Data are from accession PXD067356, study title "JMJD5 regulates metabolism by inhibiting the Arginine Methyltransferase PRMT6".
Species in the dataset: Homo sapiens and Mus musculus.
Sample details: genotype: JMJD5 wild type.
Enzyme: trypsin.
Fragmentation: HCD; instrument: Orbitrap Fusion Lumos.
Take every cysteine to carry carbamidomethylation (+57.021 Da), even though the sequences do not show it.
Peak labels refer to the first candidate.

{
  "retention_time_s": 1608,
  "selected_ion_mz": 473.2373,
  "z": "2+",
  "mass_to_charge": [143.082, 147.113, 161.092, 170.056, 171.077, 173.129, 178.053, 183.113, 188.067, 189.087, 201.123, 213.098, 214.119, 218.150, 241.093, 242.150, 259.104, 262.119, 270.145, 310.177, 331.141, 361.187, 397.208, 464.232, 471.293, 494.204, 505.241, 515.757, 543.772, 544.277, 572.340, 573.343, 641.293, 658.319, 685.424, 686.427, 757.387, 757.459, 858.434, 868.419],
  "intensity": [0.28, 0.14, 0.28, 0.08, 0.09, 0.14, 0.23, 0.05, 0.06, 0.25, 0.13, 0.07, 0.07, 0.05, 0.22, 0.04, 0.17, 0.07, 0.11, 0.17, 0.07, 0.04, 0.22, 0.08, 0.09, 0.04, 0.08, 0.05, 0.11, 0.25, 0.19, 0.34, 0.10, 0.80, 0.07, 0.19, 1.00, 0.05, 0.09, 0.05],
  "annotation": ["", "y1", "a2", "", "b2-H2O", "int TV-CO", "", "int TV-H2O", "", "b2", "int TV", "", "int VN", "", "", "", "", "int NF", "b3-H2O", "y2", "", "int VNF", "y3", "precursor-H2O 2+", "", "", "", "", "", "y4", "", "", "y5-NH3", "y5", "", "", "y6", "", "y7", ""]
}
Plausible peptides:
* STVNFSYK [99%]
Modifications: none | Formula: C43H64N10O14 | Mass error: -0.3 ppm | Explained intensity: 62% | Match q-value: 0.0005 | Organism: Homo sapiens | Residues the ladder does not order: none